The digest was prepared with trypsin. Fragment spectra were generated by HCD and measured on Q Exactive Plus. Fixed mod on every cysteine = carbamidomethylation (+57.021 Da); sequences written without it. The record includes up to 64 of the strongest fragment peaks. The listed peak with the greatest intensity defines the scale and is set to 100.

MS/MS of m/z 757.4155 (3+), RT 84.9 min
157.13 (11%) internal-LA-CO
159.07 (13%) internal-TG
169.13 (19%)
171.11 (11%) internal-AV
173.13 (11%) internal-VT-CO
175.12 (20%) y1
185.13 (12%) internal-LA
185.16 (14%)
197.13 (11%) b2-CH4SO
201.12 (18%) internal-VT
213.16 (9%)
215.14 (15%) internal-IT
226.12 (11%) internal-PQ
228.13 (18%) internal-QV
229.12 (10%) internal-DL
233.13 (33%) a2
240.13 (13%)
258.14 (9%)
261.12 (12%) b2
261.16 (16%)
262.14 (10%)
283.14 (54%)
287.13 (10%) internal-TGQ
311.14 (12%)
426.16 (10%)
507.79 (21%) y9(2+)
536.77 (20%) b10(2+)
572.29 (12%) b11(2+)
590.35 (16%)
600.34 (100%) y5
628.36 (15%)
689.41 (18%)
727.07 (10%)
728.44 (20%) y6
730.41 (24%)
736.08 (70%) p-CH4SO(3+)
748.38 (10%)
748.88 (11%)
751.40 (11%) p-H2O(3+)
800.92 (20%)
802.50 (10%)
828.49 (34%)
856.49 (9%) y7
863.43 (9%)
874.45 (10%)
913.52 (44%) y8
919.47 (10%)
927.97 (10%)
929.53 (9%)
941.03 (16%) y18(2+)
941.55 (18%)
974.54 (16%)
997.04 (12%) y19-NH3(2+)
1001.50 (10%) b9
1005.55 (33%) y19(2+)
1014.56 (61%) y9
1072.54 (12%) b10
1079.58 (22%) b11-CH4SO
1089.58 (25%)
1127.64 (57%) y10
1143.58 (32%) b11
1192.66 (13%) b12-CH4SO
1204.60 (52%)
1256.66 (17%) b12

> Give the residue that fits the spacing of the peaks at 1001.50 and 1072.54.
Measured gap 71.04 versus residue mass 71.04: a match to alanine (A).

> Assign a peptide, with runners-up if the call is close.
{"M(ox)IEGAVRDLAAITGQKPQVTR": "99%"}

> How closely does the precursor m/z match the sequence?
The expected m/z is 757.4144, making the error +1.5 ppm.